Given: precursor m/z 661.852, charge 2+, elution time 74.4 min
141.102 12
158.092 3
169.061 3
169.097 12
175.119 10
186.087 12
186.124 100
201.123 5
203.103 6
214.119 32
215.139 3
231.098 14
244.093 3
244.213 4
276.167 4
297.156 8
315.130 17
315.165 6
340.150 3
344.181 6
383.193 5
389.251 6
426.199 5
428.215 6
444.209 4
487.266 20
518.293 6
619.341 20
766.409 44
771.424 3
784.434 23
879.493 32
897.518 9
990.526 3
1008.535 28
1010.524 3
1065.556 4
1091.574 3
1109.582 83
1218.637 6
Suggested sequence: NVTELFTEITR - confident
PTMs: none
Elemental formula: C58H95N15O20
Calculated mass: 1321.6878 Da
Explained intensity: 75%
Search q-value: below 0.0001
Protein: Rab family GTPase (EHI_117960, A0A8U0WP66)
Species: Entamoeba histolytica
Neutral mass: 1321.689 Da
Residues the ladder does not order: N1-V2
Peak labels:
ion	m/z
a2	186.124
y9	1109.582
y6	766.409
y7	879.493
b2	214.119
y8	1008.535
y5	619.341
int TE	231.098
y1	175.119
b3-H2O	297.156
y3	389.251
b3	315.165
y4	518.293
int TE-CO	203.103
int TEL	344.181
int VT	201.123
b4-H2O	426.199
y2	276.167
b4	444.209
y9-H2O	1091.574
y1-NH3	158.092
y8-H2O	990.526
int IT	215.139

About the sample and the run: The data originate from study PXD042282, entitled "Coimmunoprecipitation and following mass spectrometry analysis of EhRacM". The specimen is from Entamoeba histolytica HM-1:IMSS. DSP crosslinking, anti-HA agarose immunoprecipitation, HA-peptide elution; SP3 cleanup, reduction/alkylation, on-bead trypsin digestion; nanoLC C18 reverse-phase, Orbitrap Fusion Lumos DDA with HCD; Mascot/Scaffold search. Experimental condition: strain: HM-1:IMSS; material: trophozoites; genotype: HA-EhRacM overexpression; treatment: DSP crosslinking; medium: BIS medium; extract: anti-HA co-immunoprecipitation eluate. Protease for the digest: trypsin. The spectra were recorded on Orbitrap Fusion Lumos.